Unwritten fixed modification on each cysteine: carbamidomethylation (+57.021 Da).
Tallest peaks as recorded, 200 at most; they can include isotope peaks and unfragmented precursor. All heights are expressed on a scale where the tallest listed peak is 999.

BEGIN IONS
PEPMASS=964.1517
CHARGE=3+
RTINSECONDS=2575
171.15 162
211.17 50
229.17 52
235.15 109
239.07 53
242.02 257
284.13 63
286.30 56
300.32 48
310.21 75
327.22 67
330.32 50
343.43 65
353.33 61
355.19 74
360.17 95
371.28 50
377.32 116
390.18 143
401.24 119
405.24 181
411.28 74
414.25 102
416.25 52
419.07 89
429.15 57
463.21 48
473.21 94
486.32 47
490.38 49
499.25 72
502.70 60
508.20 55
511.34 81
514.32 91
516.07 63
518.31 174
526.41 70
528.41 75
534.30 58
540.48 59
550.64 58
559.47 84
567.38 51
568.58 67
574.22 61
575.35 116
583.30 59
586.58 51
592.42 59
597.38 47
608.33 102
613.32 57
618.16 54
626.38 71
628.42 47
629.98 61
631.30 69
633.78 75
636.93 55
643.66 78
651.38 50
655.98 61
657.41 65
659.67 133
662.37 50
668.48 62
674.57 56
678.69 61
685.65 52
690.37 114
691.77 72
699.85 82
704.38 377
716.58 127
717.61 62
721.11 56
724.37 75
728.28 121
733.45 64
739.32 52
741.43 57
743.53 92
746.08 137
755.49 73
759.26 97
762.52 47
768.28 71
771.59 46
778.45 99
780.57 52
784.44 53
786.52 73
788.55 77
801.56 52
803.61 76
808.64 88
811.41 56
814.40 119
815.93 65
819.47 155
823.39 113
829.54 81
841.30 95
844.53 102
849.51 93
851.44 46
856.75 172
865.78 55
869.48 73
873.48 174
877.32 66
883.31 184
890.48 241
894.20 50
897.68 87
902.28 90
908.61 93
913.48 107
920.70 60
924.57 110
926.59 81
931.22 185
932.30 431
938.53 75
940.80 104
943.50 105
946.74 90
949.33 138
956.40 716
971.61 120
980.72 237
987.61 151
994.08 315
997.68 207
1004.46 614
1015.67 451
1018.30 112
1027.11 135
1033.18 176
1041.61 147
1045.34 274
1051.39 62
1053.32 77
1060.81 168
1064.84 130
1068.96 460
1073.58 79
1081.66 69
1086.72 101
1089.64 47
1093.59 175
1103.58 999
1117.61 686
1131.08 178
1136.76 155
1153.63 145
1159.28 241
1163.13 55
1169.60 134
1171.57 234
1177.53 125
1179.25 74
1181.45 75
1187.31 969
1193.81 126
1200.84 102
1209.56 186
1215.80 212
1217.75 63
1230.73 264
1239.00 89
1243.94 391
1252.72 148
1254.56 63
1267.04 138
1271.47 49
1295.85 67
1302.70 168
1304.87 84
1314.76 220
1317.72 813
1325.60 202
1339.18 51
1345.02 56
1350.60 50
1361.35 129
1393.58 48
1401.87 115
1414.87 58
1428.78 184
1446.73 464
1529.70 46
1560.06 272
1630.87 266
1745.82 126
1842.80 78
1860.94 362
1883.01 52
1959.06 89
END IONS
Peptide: GIAYLGDGLAVDDALESLLNADEGKSQR
Chance of being right: 0.99
Cleavages seen: 17 of 27
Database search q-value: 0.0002
Measured neutral mass: 2889.433 Da
Ion assignments: 171.15 b2, 390.18 y3, 405.24 b4, 518.31 y4 or b5, 559.47 y10^2+, 575.35 y5 or b6, 690.37 b7, 704.38 y6, 778.45 b16-H2O^2+, 780.57 y14^2+, 815.93 y15^2+, 819.47 y7, 873.48 y16^2+ or y8-NH3, 890.48 y8, 913.48 b10-H2O, 931.22 y17^2+, 980.72 y18^2+, 1004.46 y9, 1117.61 y10, 1187.31 y23^2+ or b24^2+, 1230.73 y11, 1243.94 y24^2+, 1317.72 y12, 1428.78 y13-H2O, 1446.73 y13, 1630.87 y15, 1745.82 y16, 1860.94 y17

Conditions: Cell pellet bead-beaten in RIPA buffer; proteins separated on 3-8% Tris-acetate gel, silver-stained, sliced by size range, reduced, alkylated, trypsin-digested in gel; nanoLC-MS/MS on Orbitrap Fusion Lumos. Experimental condition: run type: fraction series; organism: Candidatus Nanohaloarchaeum antarcticus with Halorubrum lacusprofundi (enrichment co-culture); material: cells (whole cell protein extract); extract: SDS-PAGE gel slice, in-gel trypsin digest; fraction: gel slice below 52 kDa. Enzyme: trypsin. Measurements were performed with Orbitrap Fusion Lumos as the instrument. Fragment m/z values are accurate only to about 0.5.